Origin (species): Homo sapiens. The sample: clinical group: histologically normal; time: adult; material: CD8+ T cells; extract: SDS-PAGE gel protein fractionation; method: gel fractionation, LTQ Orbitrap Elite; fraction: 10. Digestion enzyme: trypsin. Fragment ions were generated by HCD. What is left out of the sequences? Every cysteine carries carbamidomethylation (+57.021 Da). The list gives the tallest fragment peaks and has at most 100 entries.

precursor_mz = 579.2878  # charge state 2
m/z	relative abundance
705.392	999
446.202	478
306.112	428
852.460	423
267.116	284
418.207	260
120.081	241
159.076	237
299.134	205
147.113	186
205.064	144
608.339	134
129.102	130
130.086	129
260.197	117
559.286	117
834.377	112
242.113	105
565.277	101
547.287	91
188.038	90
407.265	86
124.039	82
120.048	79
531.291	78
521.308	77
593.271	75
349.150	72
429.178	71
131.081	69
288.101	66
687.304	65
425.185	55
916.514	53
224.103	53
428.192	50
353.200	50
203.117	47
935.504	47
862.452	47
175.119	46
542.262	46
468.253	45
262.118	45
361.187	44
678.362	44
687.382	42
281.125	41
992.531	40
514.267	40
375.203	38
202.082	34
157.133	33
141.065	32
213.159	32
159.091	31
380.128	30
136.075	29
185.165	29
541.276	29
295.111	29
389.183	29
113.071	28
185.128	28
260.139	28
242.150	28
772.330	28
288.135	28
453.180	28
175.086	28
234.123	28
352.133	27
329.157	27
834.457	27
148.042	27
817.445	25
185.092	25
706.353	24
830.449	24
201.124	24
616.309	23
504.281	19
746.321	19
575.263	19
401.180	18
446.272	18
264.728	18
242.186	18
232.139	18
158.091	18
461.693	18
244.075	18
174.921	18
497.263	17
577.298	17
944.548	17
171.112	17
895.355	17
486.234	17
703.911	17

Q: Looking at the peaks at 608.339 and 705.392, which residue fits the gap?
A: The match is proline (P): gap 97.053, residue mass 97.053.

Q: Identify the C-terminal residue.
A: Residue: lysine (K).

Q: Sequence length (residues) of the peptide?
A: 10 residues long.

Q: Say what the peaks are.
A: imm F = 120.08, y1-H2O+ = 129.10, y1-NH3+ = 130.09, a2+ = 131.08, b2-H2O+ = 141.07, y1+ = 147.11, b2+ = 159.08, PS internal = 185.09, SN internal = 202.08, GM[+15.9949] internal = 205.06, NF-CO internal = 234.12, b3-CH4SO+ = 242.11, y2-H2O+ = 242.19, y2+ = 260.20, NF internal = 262.12, M[+15.9949]F-CO internal = 267.12, PSN-H2O internal = 281.13, b3-H2O+ = 288.10, M[+15.9949]F internal = 295.11, PSN internal = 299.13, b3+ = 306.11, SNF internal = 349.15, GM[+15.9949]F internal = 352.13, y6++ = 353.20, NFI internal = 375.20, b4-CH4SO+ = 389.18, y3+ = 407.27, a4+ = 425.19, FPSN internal = 446.20, b4+ = 453.18, b5-CH4SO+ = 486.23, y4-NH3+ = 504.28, y4+ = 521.31, parent-CH4SO++ = 547.29, PSNFI internal = 559.29, y5+ = 608.34, y6-H2O+ = 687.38, y6+ = 705.39, b8-CH4SO+ = 834.38, y7-H2O+ = 834.46, y7+ = 852.46, y8-CH4SO+ = 935.50

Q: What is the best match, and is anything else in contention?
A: TGM[+15.9949]FPSNFIK, probability 0.99

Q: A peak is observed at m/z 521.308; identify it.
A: Ion: y4+. m/z: 521.308. Corresponds to the last 4 residues (NFIK), charge 1+.